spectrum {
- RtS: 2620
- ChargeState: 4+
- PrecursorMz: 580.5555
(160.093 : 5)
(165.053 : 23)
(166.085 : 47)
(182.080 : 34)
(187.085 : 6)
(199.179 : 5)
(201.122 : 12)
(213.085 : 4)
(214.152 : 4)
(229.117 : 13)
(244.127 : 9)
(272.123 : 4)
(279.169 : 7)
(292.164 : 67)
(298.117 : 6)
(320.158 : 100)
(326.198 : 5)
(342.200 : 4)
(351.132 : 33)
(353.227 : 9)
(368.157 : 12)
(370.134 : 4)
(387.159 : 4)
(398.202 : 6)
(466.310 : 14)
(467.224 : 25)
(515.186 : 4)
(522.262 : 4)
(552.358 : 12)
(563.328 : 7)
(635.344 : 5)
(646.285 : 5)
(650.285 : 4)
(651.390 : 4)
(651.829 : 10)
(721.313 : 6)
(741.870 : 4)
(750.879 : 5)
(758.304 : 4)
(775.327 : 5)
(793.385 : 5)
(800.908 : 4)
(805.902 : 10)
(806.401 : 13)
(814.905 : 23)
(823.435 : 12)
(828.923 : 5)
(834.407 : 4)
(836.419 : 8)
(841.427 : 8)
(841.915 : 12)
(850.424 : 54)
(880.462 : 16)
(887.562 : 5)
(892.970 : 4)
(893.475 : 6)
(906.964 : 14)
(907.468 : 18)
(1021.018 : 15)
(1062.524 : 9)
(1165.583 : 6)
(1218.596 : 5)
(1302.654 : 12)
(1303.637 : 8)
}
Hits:
- RPVINAGDGVGEHPTQALLDIF (0.99)
Modified residues: none | Formula: C103H163N29O32 | Monoisotopic mass: 2318.2019 Da | Bond coverage: 14 of 21 | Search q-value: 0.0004 | Termini: one end was not made by the enzyme
Ion assignments: 166.09 (y1 +F), 279.17 (y2 +I), 806.40 (y15++), 353.23 (b3 +RPV), 466.31 (b4 +I), 651.39 (b6 +NA), 326.20 (b6++), 823.44 (b8 +GD), 880.46 (b9 +G), 1165.58 (b12 +VGE), 1302.65 (b13 +H), 651.83 (b13++), 750.88 (b15++ +PT), 814.91 (b16++ +Q), 850.42 (b17++ +A), 906.96 (b18++ +L), 1021.02 (b20++ +LD), 563.33 (b5-NH3), 741.87 (b15-H2O++), 805.90 (b16-H2O++), 841.92 (b17-NH3++), 272.12 (internal-DGV), 342.20 (internal-LLD), 398.20 (internal-PTQA), 907.47 (b18++ isotope)

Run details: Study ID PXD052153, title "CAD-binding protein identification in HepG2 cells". The sample was obtained from Homo sapiens. Anti-FLAG M2 agarose pull-down of FLAG-CAD from HepG2 cells, washed in ammonium bicarbonate, on-bead DTT/IAA reduction-alkylation and trypsin digestion, C18 cleanup; LC-MS/MS on Q Exactive. Experimental condition: strain: HepG2; material: cell lysate; genotype: stable expression of FLAG-tagged CAD; treatment: pull-down with bait FLAG-CAD; extract: anti-FLAG M2 affinity purification, on-bead tryptic digest. Proteins were cut into peptides with trypsin. Fragment spectra were generated by HCD and measured on Q Exactive.